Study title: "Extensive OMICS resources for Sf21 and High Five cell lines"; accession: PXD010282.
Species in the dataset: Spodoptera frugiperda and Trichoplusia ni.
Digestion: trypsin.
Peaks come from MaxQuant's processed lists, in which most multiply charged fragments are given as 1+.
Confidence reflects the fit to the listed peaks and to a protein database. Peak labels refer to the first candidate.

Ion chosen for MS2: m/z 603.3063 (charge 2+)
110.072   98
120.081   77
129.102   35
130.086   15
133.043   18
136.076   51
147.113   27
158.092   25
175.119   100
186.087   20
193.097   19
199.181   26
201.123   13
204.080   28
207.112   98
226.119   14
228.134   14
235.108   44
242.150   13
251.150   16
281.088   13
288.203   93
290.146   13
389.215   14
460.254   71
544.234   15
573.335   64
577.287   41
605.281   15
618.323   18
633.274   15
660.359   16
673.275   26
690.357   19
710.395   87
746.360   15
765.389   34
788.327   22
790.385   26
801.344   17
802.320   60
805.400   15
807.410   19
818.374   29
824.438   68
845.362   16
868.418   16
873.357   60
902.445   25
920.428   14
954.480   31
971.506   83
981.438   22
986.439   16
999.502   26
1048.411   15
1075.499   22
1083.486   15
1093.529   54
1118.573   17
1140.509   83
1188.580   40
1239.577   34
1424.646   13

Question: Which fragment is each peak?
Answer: {"y1": 175.119, "y2": 290.146, "y3": 389.215, "y4": 460.254, "y5": 573.335, "y6": 710.395, "y7": 824.438, "y8": 971.506, "y9": 1118.573, "b2": 235.108, "b5": 633.274, "b6": 746.360, "y1-NH3": 158.092, "y7-NH3": 807.410, "y8-NH3": 954.480, "a2": 207.112, "a5": 605.281, "HL internal": 251.150, "imm(H)": 110.072, "imm(F)": 120.081}

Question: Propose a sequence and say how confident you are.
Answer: SFFNHLAVDR
Reliability: secure